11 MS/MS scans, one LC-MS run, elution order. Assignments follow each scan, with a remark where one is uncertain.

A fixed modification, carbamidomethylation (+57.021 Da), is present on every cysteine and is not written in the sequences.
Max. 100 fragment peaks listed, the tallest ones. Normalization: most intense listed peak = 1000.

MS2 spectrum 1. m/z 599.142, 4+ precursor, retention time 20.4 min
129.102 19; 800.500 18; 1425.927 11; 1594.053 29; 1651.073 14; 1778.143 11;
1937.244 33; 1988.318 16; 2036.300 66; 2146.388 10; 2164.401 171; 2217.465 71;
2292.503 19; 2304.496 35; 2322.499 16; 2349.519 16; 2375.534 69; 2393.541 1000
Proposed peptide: TKKVAKSPKKAKVAKPKKAAKSA
Confidence: 0.90
Annotated peaks:
800.500,y8+
1425.927,y14+
1594.053,b15+
1651.073,y16+
1937.244,y19+
2036.300,y20+
2146.388,y21-H2O+
2164.401,y21+
2217.465,b21+
2292.503,y22+
2304.496,b22+
2393.541,parent+

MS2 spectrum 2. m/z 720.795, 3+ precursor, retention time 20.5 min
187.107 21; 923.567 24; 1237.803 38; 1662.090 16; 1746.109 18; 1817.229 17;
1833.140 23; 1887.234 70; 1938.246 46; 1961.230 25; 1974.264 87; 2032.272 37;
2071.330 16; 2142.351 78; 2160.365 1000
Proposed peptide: KAKSPKKAKAAKPKKAPKSPA
Confidence: 0.90
Annotated peaks:
187.107,y2+
923.567,y9+
1237.803,b12+
1662.090,b16+
1746.109,y17+
1833.140,y18+
1887.234,b18+
1961.230,y19+
1974.264,b19+
2032.272,y20+
2071.330,b20+
2160.365,parent+

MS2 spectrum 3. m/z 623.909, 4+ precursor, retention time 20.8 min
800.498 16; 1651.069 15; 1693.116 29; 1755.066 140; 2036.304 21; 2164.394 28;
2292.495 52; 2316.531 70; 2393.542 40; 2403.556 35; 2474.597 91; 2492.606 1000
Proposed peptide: VTKKVAKSPKKAKVAKPKKAAKSA
Confidence: 0.90
Annotated peaks:
800.498,y8+
1651.069,y16+
1693.116,b16+
2036.304,y20+
2164.394,y21+
2292.495,y22+
2316.531,b22+
2393.542,y23+
2403.556,b23+
2492.606,parent+

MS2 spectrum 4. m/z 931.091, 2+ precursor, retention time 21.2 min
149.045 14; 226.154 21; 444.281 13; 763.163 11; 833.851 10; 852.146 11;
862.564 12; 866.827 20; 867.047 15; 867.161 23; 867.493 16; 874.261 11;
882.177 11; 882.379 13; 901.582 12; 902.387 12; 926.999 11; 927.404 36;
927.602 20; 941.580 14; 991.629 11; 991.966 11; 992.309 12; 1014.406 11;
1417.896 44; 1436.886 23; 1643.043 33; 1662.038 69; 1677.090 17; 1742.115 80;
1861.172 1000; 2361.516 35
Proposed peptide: KAPKPKAAKPKSGKPKVT
Confidence: 0.90
Annotated peaks:
444.281,y4+
867.047,y17++
941.580,y9+
1417.896,b14+
1436.886,y14+
1643.043,b16+
1662.038,y16+
1742.115,b17+
1861.172,parent+

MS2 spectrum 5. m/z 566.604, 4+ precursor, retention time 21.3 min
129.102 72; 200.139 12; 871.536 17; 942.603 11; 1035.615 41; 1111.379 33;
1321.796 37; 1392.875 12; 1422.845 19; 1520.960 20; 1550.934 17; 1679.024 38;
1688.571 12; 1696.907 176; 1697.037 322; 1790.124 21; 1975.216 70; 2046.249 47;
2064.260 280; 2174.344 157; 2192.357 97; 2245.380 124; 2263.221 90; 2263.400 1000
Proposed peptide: AKSAKKVKTPQPKKAAKSPAKA
Confidence: 0.90
Annotated peaks:
200.139,b2+
871.536,y9+
942.603,b9+
1321.796,y13+
1392.875,b13+
1422.845,y14+
1520.960,b14+
1550.934,y15+
1975.216,b19+
2046.249,b20+
2064.260,y20+
2174.344,b21+
2192.357,y21+
2263.400,parent+

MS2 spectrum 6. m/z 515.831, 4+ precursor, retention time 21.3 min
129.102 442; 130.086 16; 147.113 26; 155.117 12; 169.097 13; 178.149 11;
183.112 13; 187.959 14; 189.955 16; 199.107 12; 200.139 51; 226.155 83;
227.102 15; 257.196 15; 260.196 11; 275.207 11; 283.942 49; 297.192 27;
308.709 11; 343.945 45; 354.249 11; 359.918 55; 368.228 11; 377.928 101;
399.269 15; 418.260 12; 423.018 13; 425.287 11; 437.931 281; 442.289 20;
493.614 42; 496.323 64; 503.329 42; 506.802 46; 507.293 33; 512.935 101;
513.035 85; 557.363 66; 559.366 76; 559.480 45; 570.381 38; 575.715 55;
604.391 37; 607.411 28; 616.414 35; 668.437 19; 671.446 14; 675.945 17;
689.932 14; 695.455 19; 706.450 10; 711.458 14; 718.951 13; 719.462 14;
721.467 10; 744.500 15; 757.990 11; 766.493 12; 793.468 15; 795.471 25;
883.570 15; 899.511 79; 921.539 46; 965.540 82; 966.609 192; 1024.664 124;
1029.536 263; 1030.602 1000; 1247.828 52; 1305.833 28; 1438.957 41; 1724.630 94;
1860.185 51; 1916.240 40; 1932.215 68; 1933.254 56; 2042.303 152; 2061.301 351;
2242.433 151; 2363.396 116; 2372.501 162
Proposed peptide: KAKAPKPKAAKPKSGKPKVT
Confidence: 0.90
Annotated peaks:
183.112,b2-NH3+
200.139,b2+
399.269,b4+
425.287,b8++
496.323,b5+
718.951,y14++
721.467,b7+
966.609,y19++
1932.215,y19+

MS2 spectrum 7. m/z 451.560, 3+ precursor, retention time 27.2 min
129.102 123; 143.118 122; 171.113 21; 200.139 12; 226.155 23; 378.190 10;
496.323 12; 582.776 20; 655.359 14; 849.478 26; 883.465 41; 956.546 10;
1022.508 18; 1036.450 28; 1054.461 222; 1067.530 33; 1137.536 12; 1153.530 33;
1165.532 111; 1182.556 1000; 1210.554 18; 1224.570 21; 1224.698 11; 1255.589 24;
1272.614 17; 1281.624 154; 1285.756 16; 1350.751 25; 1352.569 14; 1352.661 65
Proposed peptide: no reliable match

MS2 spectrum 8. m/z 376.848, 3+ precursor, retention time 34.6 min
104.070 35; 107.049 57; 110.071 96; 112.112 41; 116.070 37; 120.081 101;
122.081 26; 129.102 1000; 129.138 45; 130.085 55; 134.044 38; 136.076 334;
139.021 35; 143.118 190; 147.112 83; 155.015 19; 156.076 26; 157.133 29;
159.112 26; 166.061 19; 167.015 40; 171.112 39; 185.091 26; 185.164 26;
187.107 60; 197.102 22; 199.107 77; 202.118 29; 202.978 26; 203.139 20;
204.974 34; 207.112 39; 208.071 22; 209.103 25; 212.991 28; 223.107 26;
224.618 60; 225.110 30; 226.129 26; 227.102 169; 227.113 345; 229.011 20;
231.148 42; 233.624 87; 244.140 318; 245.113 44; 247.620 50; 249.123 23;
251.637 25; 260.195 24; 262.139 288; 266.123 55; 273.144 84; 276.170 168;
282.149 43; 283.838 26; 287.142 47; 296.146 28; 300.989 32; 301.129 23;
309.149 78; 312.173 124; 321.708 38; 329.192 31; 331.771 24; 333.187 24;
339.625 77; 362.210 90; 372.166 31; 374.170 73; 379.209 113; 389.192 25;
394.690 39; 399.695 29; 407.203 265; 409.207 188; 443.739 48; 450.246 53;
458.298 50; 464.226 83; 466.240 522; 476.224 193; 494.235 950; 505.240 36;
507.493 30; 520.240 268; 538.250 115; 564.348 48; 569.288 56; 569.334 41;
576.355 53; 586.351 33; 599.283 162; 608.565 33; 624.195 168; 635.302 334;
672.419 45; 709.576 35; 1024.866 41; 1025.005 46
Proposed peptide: SRYSPEFKD
Confidence: 0.99
Annotated peaks:
120.081,imm(F)
134.044,y1+
136.076,imm(Y)
185.091,SP internal
199.107,PE-CO internal
226.129,b2-H2O+
227.102,PE internal
227.113,b2-NH3+
244.140,b2+
245.113,y2-NH3+
247.620,b4++
262.139,y2+
276.170,FK internal
287.142,b5-H2O++
296.146,b5++
309.149,y5-H2O++
374.170,PEF internal
379.209,a3+
389.192,b3-H2O+
407.203,b3+
409.207,y3+
466.240,a4+
476.224,b4-H2O+
494.235,b4+
520.240,y4-H2O+
538.250,y4+
635.302,y5+

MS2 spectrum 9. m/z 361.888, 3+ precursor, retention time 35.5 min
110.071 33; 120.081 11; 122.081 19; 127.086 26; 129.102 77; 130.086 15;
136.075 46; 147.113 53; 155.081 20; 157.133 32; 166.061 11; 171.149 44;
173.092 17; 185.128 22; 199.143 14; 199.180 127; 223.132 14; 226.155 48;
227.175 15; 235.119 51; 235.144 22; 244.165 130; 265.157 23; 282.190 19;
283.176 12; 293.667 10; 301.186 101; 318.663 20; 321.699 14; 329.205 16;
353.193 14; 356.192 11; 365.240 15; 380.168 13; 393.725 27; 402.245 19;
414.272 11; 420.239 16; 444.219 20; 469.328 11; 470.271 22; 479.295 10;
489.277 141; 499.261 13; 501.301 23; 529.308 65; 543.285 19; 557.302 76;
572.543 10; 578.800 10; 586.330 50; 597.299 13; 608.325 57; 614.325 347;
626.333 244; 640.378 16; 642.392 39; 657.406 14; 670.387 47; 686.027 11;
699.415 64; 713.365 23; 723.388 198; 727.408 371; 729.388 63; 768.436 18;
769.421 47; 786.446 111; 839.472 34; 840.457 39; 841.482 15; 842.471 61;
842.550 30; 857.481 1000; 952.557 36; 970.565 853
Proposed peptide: ILAERSLGPK
Confidence: 0.99
Annotated peaks:
127.086,GP-CO internal
129.102,y1-H2O+
130.086,y1-NH3+
147.113,y1+
155.081,GP internal
157.133,LA-CO internal
185.128,LA internal
199.180,a2+
226.155,y2-H2O+
227.175,b2+
244.165,y2+
283.176,b5-H2O++
301.186,y3+
329.205,y6++
393.725,y7++
414.272,y4+
420.239,y8-H2O++
444.219,AERS internal
470.271,LAER internal
501.301,y5+
640.378,y6-NH3+
642.392,a6+
657.406,y6+
670.387,b6+
768.436,y7-H2O+
769.421,y7-NH3+
786.446,y7+
839.472,y8-H2O+
840.457,y8-NH3+
857.481,y8+
952.557,y9-H2O+
970.565,y9+

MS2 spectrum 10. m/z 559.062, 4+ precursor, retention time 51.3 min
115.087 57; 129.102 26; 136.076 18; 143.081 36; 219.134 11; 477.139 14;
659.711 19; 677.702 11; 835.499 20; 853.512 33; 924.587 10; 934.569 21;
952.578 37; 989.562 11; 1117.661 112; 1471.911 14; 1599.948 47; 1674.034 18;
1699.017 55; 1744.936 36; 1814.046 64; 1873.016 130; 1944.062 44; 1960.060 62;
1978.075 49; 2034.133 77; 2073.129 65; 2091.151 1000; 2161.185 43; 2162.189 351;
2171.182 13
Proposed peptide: AAGGYDVEKNNSRIKLGLKSL
Confidence: 0.90
Annotated peaks:
115.087,a2+
136.076,imm(Y)
143.081,b2+
219.134,y2+
659.711,y17+++
1599.948,y14+
1699.017,y15+
1814.046,y16+
2034.133,y18+
2073.129,y19-H2O+
2091.151,y19+
2162.189,y20+

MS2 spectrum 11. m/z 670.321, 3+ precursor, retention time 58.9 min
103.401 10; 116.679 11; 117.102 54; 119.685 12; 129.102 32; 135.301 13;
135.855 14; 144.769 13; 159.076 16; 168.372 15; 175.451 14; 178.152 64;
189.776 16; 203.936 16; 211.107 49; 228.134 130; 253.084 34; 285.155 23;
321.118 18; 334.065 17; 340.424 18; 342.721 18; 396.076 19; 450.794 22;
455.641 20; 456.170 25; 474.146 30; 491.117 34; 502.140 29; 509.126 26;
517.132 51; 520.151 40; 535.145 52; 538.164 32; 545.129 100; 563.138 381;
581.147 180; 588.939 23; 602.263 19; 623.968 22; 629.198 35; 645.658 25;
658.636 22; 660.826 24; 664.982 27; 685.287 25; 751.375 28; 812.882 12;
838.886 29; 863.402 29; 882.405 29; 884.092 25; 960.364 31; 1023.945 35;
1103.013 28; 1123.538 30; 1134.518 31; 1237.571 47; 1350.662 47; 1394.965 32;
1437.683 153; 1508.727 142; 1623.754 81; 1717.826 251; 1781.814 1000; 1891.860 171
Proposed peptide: VQGTDASLDEELDRVKM[Oxidation]S
Confidence: 0.99
Annotated peaks:
159.076,GT internal
211.107,b2-NH3+
228.134,b2+
253.084,y2+
285.155,b3+
751.375,y6+
882.405,y16-H2O++
1237.571,y10+
1350.662,y11+
1437.683,y12+
1508.727,y13+
1623.754,y14+
1717.826,y16-CH4SO+
1781.814,y16+
1891.860,y17-H2O+

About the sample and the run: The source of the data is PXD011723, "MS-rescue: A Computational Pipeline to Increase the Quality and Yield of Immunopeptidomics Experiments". Biological source: Homo sapiens. Detergent lysis, W6/32 anti-HLA class I immunoprecipitation, acid elution, reversed-phase prefractionation pooled into two fractions (odd/even), nano-UPLC-MS/MS on Orbitrap Fusion Lumos, unspecific cleavage, label-free. The spectra come from peptides that were not subjected to protease digestion. Analysis was carried out on Orbitrap Fusion Lumos.